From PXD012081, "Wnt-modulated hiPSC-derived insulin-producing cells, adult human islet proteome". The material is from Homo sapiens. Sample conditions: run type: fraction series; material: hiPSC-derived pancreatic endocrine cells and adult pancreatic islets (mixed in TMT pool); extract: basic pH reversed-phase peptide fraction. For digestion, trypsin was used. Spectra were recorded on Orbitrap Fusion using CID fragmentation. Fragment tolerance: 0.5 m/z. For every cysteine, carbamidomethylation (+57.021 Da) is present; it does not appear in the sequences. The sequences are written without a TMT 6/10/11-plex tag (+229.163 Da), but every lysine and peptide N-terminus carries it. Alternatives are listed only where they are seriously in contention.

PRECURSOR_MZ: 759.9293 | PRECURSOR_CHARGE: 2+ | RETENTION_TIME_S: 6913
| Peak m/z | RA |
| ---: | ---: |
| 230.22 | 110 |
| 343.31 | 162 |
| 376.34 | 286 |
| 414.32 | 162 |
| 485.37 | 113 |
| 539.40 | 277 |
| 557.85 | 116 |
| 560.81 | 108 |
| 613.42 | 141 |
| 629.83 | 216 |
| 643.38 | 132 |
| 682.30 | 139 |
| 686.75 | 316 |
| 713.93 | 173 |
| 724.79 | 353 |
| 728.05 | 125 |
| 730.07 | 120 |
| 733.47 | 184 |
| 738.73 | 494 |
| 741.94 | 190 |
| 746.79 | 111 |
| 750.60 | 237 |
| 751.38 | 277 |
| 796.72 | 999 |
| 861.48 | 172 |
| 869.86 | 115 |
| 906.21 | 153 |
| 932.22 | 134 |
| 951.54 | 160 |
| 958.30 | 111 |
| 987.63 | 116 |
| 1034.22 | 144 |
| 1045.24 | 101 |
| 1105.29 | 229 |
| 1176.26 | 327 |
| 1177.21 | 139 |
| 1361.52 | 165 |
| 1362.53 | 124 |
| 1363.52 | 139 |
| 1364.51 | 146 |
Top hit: not identified